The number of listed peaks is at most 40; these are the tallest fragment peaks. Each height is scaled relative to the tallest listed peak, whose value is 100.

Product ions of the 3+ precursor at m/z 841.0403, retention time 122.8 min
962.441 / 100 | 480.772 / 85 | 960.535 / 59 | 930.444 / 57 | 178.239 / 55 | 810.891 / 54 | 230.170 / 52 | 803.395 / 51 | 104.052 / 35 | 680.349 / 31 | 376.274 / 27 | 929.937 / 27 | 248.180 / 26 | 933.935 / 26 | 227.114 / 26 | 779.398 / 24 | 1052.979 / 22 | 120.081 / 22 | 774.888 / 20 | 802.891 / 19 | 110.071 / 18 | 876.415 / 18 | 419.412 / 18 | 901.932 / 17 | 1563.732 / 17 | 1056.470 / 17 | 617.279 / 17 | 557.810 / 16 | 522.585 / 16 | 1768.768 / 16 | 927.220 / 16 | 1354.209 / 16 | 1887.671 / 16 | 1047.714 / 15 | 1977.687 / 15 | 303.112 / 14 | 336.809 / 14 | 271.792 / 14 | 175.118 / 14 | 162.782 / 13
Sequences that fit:
* [TMT6plex]-EEK[TMT6plex]DPGMGGM[Oxidation]GGMGGGMGGGMF (prob. 45%)
* [TMT6plex]-EEK[TMT6plex]DPGMGGMGGM[Oxidation]GGGMGGGMF (prob. 25%)
* [TMT6plex]-EEK[TMT6plex]DPGMGGMGGMGGGMGGGM[Oxidation]F (prob. 5%)
* [TMT6plex]-EEK[TMT6plex]DPGMGGMGGMGGGM[Oxidation]GGGMF (prob. 5%)
* something else (prob. 20%)
Same sequence; the site is what is uncertain.
From protein: 60 kDa heat shock protein, mitochondrial (A0ABI7YC12) | Organism: Felis catus
Ions assigned for the first candidate: 104.05 [imm. M], 120.08 [imm. F], 230.17 [intact tag], 303.11 [GMGG internal], 480.77 [b4(2+)], 557.81 [b6(2+)], 680.35 [b9(2+)], 810.89 [b12(2+)], 876.42 [b13(2+)], 960.54 [b4], 1563.73 [b11]

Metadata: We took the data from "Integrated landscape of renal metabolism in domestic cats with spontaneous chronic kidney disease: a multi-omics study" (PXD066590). The specimen is from Felis catus. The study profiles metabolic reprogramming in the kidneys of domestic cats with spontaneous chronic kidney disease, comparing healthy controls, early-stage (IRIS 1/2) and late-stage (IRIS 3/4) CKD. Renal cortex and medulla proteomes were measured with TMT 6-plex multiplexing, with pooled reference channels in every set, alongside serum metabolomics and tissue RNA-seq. The sample: material: kidney cortex. The proteins were cleaved with trypsin. For these measurements the instrument was Orbitrap Fusion Lumos.